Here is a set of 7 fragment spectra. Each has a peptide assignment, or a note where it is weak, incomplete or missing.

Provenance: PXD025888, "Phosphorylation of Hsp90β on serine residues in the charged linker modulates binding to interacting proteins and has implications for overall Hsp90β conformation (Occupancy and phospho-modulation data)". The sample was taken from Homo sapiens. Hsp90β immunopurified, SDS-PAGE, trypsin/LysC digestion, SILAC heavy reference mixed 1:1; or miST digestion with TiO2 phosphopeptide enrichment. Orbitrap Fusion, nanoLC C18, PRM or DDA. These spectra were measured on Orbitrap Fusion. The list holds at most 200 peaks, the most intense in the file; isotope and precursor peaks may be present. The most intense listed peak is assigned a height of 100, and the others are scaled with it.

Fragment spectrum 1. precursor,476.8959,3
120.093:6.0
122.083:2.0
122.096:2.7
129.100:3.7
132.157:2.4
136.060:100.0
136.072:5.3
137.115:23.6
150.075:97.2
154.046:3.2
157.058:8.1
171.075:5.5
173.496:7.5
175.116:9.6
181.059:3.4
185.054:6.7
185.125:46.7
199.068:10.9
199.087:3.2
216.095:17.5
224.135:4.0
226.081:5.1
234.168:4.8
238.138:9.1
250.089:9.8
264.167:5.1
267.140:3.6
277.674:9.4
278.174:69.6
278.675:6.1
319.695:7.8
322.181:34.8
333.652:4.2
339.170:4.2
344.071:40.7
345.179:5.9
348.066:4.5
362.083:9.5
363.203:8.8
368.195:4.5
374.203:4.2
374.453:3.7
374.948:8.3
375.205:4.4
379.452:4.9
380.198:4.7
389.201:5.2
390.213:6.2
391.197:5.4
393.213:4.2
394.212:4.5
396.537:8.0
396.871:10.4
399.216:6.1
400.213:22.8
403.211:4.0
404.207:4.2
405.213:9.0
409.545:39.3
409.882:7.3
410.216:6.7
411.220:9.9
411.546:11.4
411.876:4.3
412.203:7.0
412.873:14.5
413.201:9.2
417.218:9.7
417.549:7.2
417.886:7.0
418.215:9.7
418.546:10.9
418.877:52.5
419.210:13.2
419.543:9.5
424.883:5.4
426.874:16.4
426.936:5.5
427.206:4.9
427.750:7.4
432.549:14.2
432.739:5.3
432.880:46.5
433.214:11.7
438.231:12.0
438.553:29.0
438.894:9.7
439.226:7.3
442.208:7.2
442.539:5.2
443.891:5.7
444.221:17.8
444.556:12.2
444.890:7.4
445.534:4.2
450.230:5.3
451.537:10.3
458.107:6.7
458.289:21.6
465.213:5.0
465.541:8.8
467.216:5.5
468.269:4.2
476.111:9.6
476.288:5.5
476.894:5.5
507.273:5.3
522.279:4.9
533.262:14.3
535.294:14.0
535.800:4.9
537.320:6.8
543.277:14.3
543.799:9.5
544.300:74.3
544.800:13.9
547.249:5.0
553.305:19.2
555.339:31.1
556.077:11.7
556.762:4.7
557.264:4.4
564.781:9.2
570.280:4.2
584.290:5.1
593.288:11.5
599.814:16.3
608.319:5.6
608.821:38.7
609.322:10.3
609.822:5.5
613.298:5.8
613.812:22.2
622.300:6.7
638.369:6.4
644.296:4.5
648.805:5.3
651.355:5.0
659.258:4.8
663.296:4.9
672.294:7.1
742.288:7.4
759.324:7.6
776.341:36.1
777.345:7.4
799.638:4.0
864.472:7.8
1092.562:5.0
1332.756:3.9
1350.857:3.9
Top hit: NEGR[Label:13C(6)15N(4)]PET[Phospho]PK[Label:13C(6)15N(2)]HR[Label:13C(6)15N(4)]
Assignment confidence: 99%
Chemical formula: C36[13C]18H90N11[15N]10O21P | Theoretical neutral mass: 1427.6665 Da
Annotated peaks:
- 544.300: y9-H3PO4^2
- 278.174: y4^2
- 185.125: y1
- 608.821: y10-H3PO4^2
- 776.341: b7-H3PO4
- 322.181: y2
- 555.339: y4
- 458.289: y3
- 216.095: a2
- 544.800: y9-H3PO4^2+i
- 593.288: y9^2
- 609.322: y10-H3PO4^2+i
- 564.781: y8^2
- 319.695: y5-H3PO4^2
- 864.472: y7-H3PO4
- 777.345: b7-H3PO4+i
- 439.226: a4
- 638.369: y5-H3PO4
- 278.675: y4^2+i
- 609.822: y10-H3PO4^2+2i
- 467.216: b4
- 476.894: precursor^3
- 450.230: int. EGR[Label:13C(6)15N(4)]P
- 432.739: y7-H3PO4^2
- 648.805: y10-H2O^2
- 584.290: y9-H2O^2
- 226.081: b2-H2O

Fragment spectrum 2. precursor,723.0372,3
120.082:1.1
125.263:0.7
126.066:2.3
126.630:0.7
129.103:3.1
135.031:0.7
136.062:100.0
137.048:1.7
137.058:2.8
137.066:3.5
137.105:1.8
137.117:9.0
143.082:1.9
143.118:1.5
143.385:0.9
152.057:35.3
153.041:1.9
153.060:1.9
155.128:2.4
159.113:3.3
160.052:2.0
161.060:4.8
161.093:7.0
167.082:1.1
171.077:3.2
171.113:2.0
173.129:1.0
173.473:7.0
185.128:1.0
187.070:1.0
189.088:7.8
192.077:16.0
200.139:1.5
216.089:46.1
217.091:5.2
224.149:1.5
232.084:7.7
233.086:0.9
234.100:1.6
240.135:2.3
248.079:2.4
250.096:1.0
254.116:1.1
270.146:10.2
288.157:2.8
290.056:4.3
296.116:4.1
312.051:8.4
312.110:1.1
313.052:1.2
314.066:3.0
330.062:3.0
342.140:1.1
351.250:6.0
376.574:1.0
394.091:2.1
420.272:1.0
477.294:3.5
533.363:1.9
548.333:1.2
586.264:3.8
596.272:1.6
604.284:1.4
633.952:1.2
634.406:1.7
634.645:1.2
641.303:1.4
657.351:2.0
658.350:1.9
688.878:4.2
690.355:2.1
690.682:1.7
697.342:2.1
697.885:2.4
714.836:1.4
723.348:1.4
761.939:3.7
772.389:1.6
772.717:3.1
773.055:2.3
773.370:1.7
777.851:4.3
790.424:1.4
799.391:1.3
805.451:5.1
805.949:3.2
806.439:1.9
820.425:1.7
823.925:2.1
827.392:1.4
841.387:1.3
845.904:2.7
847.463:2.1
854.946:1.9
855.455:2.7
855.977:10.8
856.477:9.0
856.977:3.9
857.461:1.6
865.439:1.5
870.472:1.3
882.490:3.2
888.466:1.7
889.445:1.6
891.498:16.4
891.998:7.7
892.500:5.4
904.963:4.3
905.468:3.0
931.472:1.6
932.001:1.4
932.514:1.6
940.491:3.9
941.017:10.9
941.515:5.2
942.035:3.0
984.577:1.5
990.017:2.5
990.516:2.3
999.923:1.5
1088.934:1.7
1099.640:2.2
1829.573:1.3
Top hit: TSVATSTEGK[Label:13C(6)15N(2)]DK[Label:13C(6)15N(2)]DVTLS[Phospho]PVK[Label:13C(6)15N(2)]
Assignment confidence: 95%
Chemical formula: C69[13C]18H152N17[15N]6O37P | Theoretical neutral mass: 2166.0883 Da
Annotated peaks:
- 891.498: y17-H3PO4^2
- 855.977: y16-H3PO4^2
- 270.146: b3-H2O
- 856.477: y16-H3PO4^2+i
- 137.117: y1-H2O
- 189.088: b2
- 891.998: y17-H3PO4^2+i
- 161.093: a2
- 351.250: y3
- 892.500: y17-H3PO4^2+2i
- 805.451: y15-H3PO4^2
- 904.963: y16^2
- 940.491: y17^2
- 856.977: y16-H3PO4^2+2i
- 761.939: y14-H3PO4^2
- 171.077: b2-H2O
- 805.949: y15-H3PO4^2+i
- 905.468: y16^2+i
- 288.157: b3
- 990.017: y18^2
- 155.128: y1
- 990.516: y18^2+i
- 1099.640: y10-H3PO4
- 533.363: y5-H3PO4
- 806.439: y15-H3PO4^2+2i
- 634.406: y6-H3PO4
- 931.472: y17-H2O^2
- 420.272: y4-H3PO4

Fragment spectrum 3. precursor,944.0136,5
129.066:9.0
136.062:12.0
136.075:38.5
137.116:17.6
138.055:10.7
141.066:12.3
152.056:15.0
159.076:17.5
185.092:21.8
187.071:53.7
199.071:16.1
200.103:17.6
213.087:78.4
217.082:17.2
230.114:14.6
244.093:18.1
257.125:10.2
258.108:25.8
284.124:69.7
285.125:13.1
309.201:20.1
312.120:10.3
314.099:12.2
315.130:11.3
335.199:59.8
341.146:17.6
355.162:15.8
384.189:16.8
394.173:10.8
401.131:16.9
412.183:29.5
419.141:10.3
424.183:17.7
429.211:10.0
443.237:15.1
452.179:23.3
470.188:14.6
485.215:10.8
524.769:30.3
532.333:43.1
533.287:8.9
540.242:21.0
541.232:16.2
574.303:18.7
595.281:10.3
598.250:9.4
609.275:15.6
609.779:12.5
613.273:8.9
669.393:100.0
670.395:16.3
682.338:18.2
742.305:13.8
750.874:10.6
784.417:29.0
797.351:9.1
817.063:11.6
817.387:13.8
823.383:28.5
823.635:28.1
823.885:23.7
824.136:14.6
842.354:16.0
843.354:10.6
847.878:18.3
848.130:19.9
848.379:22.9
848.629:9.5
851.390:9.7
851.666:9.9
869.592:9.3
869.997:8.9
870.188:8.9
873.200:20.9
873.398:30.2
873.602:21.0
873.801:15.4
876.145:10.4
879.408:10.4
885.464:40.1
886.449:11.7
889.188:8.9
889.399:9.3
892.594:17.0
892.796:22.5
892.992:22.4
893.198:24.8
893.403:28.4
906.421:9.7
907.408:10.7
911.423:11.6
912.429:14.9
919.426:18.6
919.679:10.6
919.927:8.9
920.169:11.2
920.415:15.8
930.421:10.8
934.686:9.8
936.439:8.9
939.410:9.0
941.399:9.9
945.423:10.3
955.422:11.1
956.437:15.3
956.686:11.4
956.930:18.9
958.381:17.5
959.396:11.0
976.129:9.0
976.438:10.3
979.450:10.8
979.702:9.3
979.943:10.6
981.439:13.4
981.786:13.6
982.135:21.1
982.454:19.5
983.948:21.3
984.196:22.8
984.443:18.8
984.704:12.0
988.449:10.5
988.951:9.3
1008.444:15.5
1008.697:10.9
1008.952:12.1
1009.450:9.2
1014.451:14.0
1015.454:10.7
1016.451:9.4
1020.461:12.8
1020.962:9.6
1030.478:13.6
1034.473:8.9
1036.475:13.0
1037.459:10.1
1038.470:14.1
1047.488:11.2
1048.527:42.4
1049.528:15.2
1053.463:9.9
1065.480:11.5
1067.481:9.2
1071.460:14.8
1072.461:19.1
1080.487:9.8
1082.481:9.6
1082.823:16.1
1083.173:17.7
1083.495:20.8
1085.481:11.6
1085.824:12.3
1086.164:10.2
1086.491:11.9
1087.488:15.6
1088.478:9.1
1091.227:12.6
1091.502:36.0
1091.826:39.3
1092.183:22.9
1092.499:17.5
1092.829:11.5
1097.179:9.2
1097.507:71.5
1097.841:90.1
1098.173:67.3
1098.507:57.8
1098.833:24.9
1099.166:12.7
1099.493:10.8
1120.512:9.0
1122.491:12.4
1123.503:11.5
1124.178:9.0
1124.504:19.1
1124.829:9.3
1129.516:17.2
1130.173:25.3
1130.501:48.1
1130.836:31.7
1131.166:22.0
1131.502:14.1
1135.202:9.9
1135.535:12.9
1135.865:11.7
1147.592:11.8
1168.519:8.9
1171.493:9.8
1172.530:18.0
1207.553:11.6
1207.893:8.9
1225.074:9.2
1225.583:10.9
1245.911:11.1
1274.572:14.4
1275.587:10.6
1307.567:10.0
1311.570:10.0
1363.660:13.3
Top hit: none found

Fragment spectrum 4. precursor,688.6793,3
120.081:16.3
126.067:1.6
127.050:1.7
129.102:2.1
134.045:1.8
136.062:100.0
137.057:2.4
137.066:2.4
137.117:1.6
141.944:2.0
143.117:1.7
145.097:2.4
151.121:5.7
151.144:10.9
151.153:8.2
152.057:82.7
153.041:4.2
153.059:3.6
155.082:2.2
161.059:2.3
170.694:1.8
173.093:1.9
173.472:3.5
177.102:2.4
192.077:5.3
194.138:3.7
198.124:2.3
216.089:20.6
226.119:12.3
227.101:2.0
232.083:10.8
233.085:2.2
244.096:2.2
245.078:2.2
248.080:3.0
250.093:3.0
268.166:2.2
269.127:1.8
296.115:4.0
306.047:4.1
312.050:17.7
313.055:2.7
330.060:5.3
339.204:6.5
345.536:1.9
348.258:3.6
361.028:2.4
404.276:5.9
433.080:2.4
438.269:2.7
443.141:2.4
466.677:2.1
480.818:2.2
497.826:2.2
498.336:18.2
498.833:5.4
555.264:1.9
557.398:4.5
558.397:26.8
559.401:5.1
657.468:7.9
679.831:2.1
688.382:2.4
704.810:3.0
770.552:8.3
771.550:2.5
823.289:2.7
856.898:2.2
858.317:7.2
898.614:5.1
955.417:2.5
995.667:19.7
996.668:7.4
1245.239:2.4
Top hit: ATNES[Phospho]EDEIPQLVPIGK[Label:13C(6)15N(2)]K[Label:13C(6)15N(2)]
Assignment confidence: 80%
Other candidates: AT[Phospho]NESEDEIPQLVPIGK[Label:13C(6)15N(2)]K[Label:13C(6)15N(2)] (10%)
Annotated peaks for the leading candidate:
- 558.397: y5
- 995.667: y9
- 498.336: y9^2
- 770.552: y7
- 657.468: y6
- 996.668: y9+i
- 858.317: b8-H3PO4
- 339.204: int. IPQ
- 404.276: int. PIGK[Label:13C(6)15N(2)]
- 498.833: y9^2+i
- 898.614: y8
- 559.401: y5+i
- 348.258: y3
- 438.269: int. PQLV
- 771.550: y7+i
- 145.097: a2
- 155.082: b2-H2O
- 268.166: int. PIG
- 173.093: b2
- 269.127: b3-H2O
- 137.117: y1-H2O

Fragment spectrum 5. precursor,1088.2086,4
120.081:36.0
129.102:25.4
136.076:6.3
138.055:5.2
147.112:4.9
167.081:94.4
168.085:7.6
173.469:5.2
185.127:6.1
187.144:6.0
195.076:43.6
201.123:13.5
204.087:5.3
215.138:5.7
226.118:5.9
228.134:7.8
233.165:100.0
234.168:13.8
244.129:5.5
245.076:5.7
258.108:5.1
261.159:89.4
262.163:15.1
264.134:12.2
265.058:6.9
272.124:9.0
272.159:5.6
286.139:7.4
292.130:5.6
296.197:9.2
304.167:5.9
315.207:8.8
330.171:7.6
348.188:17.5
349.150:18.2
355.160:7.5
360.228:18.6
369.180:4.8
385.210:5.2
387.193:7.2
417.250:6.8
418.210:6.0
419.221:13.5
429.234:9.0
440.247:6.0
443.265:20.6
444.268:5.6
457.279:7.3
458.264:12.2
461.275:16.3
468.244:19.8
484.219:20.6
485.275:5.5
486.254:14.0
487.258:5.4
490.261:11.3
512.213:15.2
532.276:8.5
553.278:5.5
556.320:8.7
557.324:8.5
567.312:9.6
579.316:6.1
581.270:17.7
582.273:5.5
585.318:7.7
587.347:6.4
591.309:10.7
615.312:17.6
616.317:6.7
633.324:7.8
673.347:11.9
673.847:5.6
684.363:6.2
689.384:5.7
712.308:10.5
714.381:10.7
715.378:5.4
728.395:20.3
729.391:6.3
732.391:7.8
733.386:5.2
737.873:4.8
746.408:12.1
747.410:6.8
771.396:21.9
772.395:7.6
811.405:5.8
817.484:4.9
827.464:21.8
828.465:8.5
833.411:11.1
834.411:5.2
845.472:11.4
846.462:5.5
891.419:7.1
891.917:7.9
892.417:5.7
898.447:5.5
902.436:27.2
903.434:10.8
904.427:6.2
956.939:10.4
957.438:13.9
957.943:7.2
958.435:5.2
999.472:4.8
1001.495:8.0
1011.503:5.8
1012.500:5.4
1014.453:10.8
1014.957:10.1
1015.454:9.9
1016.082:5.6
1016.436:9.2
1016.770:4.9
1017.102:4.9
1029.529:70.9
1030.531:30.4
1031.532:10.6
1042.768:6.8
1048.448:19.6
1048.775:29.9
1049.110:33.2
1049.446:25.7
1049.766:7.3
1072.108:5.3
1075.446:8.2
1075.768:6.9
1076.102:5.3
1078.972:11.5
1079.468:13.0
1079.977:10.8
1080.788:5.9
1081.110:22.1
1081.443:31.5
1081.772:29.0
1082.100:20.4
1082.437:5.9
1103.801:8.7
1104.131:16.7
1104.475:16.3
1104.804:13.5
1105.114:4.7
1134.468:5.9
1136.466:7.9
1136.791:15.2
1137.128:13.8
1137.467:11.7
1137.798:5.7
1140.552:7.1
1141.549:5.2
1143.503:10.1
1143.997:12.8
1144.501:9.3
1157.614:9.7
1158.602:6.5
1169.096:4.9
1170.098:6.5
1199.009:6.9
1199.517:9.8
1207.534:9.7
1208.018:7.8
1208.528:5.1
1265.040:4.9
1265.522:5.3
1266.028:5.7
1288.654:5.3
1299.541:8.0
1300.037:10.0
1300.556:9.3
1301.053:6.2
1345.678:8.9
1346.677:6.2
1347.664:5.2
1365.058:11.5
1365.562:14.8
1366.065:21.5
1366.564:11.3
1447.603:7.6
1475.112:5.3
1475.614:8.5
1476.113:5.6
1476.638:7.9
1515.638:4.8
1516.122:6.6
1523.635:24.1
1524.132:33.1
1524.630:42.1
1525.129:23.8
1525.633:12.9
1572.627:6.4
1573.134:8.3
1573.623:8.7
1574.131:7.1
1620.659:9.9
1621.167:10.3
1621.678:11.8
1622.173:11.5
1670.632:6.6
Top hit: FIVTLDGVPS[Phospho]PPGYMS[Phospho]DQEEDMC[Carbamidomethyl]FEGMKPVNQTAASNK
Assignment confidence: 98%
Chemical formula: C180H279N45O68P2S4 | Theoretical neutral mass: 4348.8115 Da
Annotated peaks:
- 233.165: a2
- 261.159: b2
- 1029.529: y10
- 1524.630: y27-H3PO4^2+2i
- 120.081: imm(F)
- 1524.132: y27-H3PO4^2+i
- 1081.443: y28^3+i
- 1030.531: y10+i
- 1081.772: y28^3+2i
- 129.102: y1-H2O
- 1523.635: y27-H3PO4^2
- 1525.129: y27-H3PO4^2+3i
- 1081.110: y28^3
- 827.464: b8-H2O
- 1366.065: y24-H3PO4^2+2i
- 443.265: b4-H2O
- 1082.100: y28^3+3i
- 728.395: b7-H2O
- 360.228: b3
- 348.188: y3
- 461.275: b4
- 262.163: b2+i
- 1365.562: y24-H3PO4^2+i
- 957.438: y17^2+i
- 234.168: a2+i
- 201.123: int. VT
- 419.221: y4
- 1079.468: y19^2+i
- 1143.997: y20^2+i
- 746.408: b7
- 673.347: y13^2
- 1365.058: y24-H3PO4^2
- 1078.972: y19^2
- 845.472: b8
- 1366.564: y24-H3PO4^2+3i
- 490.261: y5
- 833.411: y8
- 1079.977: y19^2+2i
- 1014.453: y18^2
- 591.309: y6
- 1031.532: y10+2i
- 956.939: y17^2
- 1143.503: y20^2
- 1014.957: y18^2+i
- 1300.037: y23-H3PO4^2+i
- 1015.454: y18^2+2i
- 1199.517: y21-NH3^2+i
- 1207.534: y21^2
- 1157.614: y11
- 1144.501: y20^2+2i
- 1300.556: y23-H3PO4^2+2i
- 272.124: int. DGV
- 429.234: int. VTLD
- 1345.678: y13
- 1573.623: y27^2+2i
- 828.465: b8-H2O+i
- 1475.614: y26-H3PO4^2+i
- 1573.134: y27^2+i
- 1299.541: y23-H3PO4^2
- 891.917: y16^2+i
- 1476.638: y26-H3PO4^2+3i
- 1208.018: y21^2+i
- 330.171: int. TLD
- 286.139: int. LDG
- 957.943: y17^2+2i
- 387.193: int. TLDG
- 1574.131: y27^2+3i
- 891.419: y16^2
- 265.058: int. PS[Phospho]
- 1199.009: y21-NH3^2
- 747.410: b7+i
- 1158.602: y11+i
- 1572.627: y27^2
- 729.391: b7-H2O+i
- 136.076: imm(Y)
- 1346.677: y13+i
- 1301.053: y23-H3PO4^2+3i
- 579.316: y11^2
- 187.144: int. TL-CO
- 811.405: y15^2
- 892.417: y16^2+2i
- 1266.028: y22^2+2i
- 215.138: int. TL
- 689.384: b6
- 245.076: int. ED
- 444.268: b4-H2O+i
- 1476.113: y26-H3PO4^2+2i
- 673.847: y13^2+i
- 244.129: y2-NH3
- 846.462: b8+i
- 1288.654: y12
- 1265.522: y22^2+i
- 1475.112: y26-H3PO4^2
- 385.210: int. LDGV
- 958.435: y17^2+3i
- 1347.664: y13+2i
- 834.411: y8+i
- 1208.528: y21^2+2i
- 258.108: int. QE
- 147.112: y1
- 817.484: a8
- 1265.040: y22^2
- 737.873: y14^2
- 369.180: int. DGVP

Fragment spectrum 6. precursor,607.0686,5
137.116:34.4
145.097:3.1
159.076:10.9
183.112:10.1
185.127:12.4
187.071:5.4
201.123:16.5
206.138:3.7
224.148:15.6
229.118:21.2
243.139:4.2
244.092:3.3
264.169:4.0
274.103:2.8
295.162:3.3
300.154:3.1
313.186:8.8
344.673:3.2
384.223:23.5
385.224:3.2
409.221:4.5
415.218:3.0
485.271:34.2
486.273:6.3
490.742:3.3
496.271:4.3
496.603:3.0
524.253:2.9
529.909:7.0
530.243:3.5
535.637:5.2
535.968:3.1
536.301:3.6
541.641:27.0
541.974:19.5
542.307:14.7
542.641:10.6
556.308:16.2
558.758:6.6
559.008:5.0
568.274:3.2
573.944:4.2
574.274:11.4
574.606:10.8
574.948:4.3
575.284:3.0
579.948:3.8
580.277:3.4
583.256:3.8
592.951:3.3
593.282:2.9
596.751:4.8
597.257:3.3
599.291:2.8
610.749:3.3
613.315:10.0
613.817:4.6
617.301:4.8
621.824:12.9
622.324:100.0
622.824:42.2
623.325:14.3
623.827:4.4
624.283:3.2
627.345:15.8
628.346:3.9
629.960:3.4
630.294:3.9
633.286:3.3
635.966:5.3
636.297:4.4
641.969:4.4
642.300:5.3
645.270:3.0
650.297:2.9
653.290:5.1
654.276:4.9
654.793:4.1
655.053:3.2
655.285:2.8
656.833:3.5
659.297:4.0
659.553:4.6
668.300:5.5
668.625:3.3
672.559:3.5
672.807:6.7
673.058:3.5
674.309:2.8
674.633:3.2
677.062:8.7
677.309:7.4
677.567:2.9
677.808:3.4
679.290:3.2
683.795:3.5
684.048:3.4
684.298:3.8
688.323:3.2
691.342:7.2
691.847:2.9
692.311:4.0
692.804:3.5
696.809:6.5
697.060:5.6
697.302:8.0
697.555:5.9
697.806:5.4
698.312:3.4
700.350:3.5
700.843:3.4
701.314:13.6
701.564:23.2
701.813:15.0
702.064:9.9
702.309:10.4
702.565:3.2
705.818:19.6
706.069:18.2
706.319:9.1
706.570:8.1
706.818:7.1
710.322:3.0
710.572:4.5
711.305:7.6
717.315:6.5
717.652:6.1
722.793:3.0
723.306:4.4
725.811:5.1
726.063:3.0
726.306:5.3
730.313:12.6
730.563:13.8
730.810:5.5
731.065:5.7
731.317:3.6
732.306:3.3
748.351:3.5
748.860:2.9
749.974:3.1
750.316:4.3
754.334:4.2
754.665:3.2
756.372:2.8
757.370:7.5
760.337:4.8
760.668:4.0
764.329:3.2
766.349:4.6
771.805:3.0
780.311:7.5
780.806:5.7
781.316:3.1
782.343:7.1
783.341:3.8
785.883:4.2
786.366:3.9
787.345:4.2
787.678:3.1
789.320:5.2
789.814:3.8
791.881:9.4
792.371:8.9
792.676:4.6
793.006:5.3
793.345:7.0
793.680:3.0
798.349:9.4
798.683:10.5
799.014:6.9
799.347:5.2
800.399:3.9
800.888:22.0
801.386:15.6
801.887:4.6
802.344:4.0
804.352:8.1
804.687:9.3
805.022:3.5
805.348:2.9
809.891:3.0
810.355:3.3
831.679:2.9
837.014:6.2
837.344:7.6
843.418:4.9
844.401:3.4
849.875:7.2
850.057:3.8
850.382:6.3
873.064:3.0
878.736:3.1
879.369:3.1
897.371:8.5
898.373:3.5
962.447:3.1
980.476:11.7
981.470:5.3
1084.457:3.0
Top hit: IDASK[Label:13C(6)15N(2)]NEEDEGHSNSS[Phospho]PR[Label:13C(6)15N(4)]HSEAATAQR[Label:13C(6)15N(4)]
Assignment confidence: 98%
Chemical formula: C97[13C]18H184N31[15N]10O52P | Theoretical neutral mass: 3030.3059 Da
Annotated peaks:
- 622.324: y11^2
- 622.824: y11^2+i
- 485.271: y4
- 384.223: y3
- 800.888: y15-H3PO4^2
- 229.118: b2
- 705.818: y12^2
- 201.123: a2
- 556.308: y5
- 627.345: y6
- 224.148: int. SK[Label:13C(6)15N(2)]
- 801.386: y15-H3PO4^2+i
- 623.325: y11^2+2i
- 185.127: y1
- 980.476: y9
- 159.076: int. AS
- 613.315: y11-H2O^2
- 706.319: y12^2+i
- 313.186: y2
- 837.344: y22^3+i
- 757.370: y14-H3PO4^2
- 849.875: y15^2
- 706.818: y12^2+2i
- 850.382: y15^2+i
- 486.273: y4+i
- 837.014: y22^3
- 187.071: int. DA
- 981.470: y9+i
- 843.418: y8
- 617.301: int. PR[Label:13C(6)15N(4)]HSE
- 613.817: y11-H2O^2+i
- 801.887: y15-H3PO4^2+2i
- 623.827: y11^2+3i
- 243.139: y4^2
- 264.169: int. PR[Label:13C(6)15N(4)]
- 628.346: y6+i
- 206.138: int. SK[Label:13C(6)15N(2)]-H2O
- 700.350: y13-H3PO4^2
- 656.833: y12-H3PO4^2
- 700.843: y13-H3PO4^2+i
- 244.092: int. NE
- 490.742: y9^2
- 385.224: y3+i
- 674.633: y18^3
- 300.154: b3
- 415.218: y11^3
- 274.103: int. DAS

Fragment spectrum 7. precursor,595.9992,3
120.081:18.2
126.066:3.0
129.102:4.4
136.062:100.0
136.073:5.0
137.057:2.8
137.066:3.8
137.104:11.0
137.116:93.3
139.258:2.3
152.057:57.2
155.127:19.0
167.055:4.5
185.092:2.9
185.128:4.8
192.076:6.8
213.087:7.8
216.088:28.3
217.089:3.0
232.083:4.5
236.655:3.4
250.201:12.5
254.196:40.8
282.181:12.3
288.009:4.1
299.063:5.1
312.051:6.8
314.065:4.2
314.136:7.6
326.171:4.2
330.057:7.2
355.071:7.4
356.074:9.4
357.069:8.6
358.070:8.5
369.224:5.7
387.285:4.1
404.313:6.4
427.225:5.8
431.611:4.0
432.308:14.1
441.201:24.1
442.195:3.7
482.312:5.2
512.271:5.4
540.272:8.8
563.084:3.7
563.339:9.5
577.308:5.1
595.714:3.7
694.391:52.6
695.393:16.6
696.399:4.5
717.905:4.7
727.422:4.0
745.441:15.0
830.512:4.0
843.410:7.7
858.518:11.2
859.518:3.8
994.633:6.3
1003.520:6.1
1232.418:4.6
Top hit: K[Label:13C(6)15N(2)]LS[Phospho]LPTDLK[Label:13C(6)15N(2)]PDLDVK[Label:13C(6)15N(2)]
Assignment confidence: 95%
Chemical formula: C58[13C]18H133N12[15N]6O27P | Theoretical neutral mass: 1784.9751 Da
Annotated peaks:
- 137.116: y1-H2O
- 694.391: y6
- 254.196: y2
- 441.201: int. PDLD
- 155.127: y1
- 695.393: y6+i
- 745.441: b7-H3PO4
- 432.308: b4-H3PO4
- 250.201: b2
- 858.518: b8-H3PO4
- 563.339: precursor-H3PO4^3
- 540.272: int. PDLDV
- 843.410: b7
- 314.136: int. PTD
- 994.633: b9-H3PO4
- 427.225: int. LPTD
- 369.224: y3
- 512.271: b4-H2O
- 482.312: y4
- 717.905: b13-H3PO4^2
- 696.399: y6+2i
- 326.171: int. PDL
- 830.512: y7
- 859.518: b8-H3PO4+i